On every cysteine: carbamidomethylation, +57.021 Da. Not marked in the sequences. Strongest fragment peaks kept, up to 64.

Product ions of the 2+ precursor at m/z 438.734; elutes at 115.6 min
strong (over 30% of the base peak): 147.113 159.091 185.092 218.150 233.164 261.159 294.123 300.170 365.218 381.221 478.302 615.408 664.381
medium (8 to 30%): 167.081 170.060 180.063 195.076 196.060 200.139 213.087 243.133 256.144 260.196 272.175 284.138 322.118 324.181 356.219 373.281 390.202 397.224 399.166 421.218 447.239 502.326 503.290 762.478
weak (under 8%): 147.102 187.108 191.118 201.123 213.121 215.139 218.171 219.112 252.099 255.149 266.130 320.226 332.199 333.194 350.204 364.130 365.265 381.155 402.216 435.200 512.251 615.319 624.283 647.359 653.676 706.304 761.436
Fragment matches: 147.113 is y1; 159.091 is immonium W; 185.092 is a2; 191.118 is internal FA-CO; 195.076 is b2-H2O; 200.139 is y2-H2O; 201.123 is y2-NH3; 213.087 is b2; 218.150 is y2; 219.112 is internal FA; 256.144 is internal PW-CO; 272.175 is internal WL-CO; 284.138 is internal PW; 300.170 is internal WL; 324.181 is y5-NH3(2+); 332.199 is internal LFA; 365.218 is y3; 381.155 is b3-H2O; 381.221 is y6(2+); 397.224 is internal PWL; 399.166 is b3; 447.239 is internal WLF; 478.302 is y4; 512.251 is b4; 647.359 is y5-NH3; 664.381 is y5; 761.436 is y6
Putative IDs:
- DPWLFAK: 99%
Matched intensity: 66% | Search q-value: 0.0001 | Protein: Transglycosylase SLT domain-containing protein (B9G79_05610, A0A1Z3N6Q1) | Taxon: Bdellovibrio bacteriovorus | Observed mass: 875.453 Da
Further peaks fit a co-eluting peptide: IFIEILK (2+), giving 260.196 is y2; 261.159 is b2; 373.281 is y3; 502.326 is y4; 615.408 is y5; 762.478 is y6

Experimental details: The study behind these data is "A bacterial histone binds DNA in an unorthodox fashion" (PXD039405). Sample details: organism: Bdellovibrio bacteriovorus; material: cells; extract: whole cell extract; method: Q Exactive, HCD, 120 min gradient. Cleavage enzyme: trypsin. Fragmentation technique: HCD.